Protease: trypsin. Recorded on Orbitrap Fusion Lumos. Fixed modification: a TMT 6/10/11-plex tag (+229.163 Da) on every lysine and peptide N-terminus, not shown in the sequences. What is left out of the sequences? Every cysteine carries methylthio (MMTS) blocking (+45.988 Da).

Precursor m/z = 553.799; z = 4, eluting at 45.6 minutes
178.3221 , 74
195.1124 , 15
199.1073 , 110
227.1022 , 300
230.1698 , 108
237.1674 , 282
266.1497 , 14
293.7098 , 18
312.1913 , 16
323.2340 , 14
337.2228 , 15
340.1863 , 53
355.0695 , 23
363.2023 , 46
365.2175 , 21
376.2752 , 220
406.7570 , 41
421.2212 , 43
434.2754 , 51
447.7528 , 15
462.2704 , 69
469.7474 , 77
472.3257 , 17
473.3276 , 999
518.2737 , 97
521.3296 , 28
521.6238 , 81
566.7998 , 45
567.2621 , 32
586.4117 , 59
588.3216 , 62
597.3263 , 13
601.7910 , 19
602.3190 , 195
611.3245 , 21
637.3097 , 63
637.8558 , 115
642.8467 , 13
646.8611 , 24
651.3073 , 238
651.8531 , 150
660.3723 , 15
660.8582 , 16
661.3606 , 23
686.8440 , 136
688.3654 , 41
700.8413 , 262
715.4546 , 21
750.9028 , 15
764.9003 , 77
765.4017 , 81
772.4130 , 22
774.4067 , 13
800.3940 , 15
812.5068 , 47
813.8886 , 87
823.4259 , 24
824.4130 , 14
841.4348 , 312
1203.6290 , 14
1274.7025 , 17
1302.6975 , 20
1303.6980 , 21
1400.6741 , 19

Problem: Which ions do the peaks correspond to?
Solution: y1 +K at 376.2752, y2 +P at 473.3276, y2²⁺ at 237.1674, y3 +I at 586.4117, y3²⁺ at 293.7098, y4 +E at 715.4546, y5 +P at 812.5068, y5²⁺ at 406.7570, b4 at 772.4130, b7²⁺ +S(ph)PP at 567.2621, b9²⁺ +PA at 651.3073, b10 +V at 1400.6741, b10²⁺ at 700.8413, b12²⁺ +PE at 813.8886, b5-H3PO4 at 841.4348, b5-H3PO4²⁺ at 421.2212, b6-H3PO4²⁺ at 469.7474, b7-H3PO4²⁺ at 518.2737, b8-H3PO4²⁺ at 566.7998, b9-H3PO4 at 1203.6290, b9-H3PO4²⁺ at 602.3190, b10-H3PO4 at 1302.6975, b10-H3PO4²⁺ at 651.8531, b12-H3PO4²⁺ at 764.9003, int. PP at 195.1124, int. PE-CO at 199.1073, int. PE at 227.1022, int. PPA at 266.1497, int. PEI at 340.1863, int. PPPA at 363.2023, int. PPAV at 365.2175, int. PPPAV at 462.2704, tag ion at 230.1698, b12-H3PO4²⁺ iso1 at 765.4017, b10-H3PO4 iso1 at 1303.6980

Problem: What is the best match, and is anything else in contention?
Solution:
1. QREES(ph)PPPAVPEIPK: 0.99

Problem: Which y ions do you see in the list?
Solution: y1, y2, y3, y4 and y5.

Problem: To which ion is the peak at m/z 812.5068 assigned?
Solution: Peak at m/z 812.5068, assigned y5: the last 5 residues (PEIPK), charge 1+.

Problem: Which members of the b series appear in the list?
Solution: b4, b7, b9, b10 and b12.

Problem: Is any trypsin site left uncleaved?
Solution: Uncut after R2; total 1.